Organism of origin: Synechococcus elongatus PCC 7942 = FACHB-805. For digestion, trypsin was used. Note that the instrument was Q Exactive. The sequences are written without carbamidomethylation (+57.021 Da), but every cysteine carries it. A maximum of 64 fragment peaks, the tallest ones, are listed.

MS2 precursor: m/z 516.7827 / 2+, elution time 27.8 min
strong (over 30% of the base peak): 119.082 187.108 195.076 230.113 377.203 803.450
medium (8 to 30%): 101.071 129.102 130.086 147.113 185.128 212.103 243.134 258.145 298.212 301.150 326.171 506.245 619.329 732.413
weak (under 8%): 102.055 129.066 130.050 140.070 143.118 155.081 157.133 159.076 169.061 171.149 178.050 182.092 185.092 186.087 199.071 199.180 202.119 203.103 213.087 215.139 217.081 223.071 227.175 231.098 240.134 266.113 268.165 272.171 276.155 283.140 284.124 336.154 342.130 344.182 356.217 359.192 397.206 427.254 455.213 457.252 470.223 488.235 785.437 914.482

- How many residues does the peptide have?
  It contains 9 residues.

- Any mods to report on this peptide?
  No, nothing to report.

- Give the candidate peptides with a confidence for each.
  1. TQAILETEK 99%

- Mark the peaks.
  y1 = 147.113, y2 = 276.155, y3 = 377.203, y4 = 506.245, y5 = 619.329, y6 = 732.413, y7 = 803.450, b2 = 230.113, b3 = 301.150, y1-18 = 129.102, y1-17 = 130.086, y2-18 = 258.145, y3-18 = 359.192, y4-18 = 488.235, y7-18 = 785.437, y8-17 = 914.482, y8-18(2+) = 457.252, b2-18 = 212.103, b2-17 = 213.087, b3-18 = 283.140, b3-17 = 284.124, b4-17 = 397.206, a2 = 202.119, int AI-28 = 157.133, int AI = 185.128, int IL-28 = 199.180, int ET-28 = 203.103, int LE-28 = 215.139, int IL = 227.175, int ET = 231.098, int LE = 243.134, int AIL = 298.212, int LET-18 = 326.171, int LET = 344.182, int ILE = 356.217, int AILE = 427.254, imm. Q = 101.071, imm. E = 102.055

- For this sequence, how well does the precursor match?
  The m/z should be 516.7822 in theory, so the error is +0.9 ppm.

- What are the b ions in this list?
  b2 and b3.